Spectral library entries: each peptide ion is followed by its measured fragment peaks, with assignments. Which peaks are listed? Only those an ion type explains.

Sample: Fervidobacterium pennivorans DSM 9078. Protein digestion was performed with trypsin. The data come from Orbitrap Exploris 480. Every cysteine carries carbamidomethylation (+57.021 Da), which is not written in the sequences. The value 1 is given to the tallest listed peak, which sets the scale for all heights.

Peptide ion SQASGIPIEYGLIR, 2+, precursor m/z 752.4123
(136.076, 0.077) "imm. Y"
(175.119, 0.075) "y1"
(216.098, 0.270) "b2"
(287.134, 0.076) "b3"
(413.176, 0.048) "b5-H2O"
(431.187, 0.042) "b5"
(750.415, 0.033) "y6"
(960.549, 1.000) "y8"
(1073.636, 0.043) "y9"
(1130.656, 0.093) "y10"
(1217.687, 0.123) "y11"
(1288.723, 0.157) "y12"
Confidence: near certain

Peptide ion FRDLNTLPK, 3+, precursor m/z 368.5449
(120.081, 0.919) "imm. F"
(129.102, 0.587) "y1-H2O"
(130.086, 0.188) "y1-NH3"
(147.113, 0.386) "y1"
(210.105, 0.137) "b3++"
(226.154, 0.149) "y2-H2O"
(244.166, 1.000) "y2"
(287.150, 0.115) "b2-NH3"
(419.203, 0.495) "b3"
(458.297, 0.072) "y4"
(532.288, 0.206) "b4"
(646.332, 0.191) "b5"
Confidence: near certain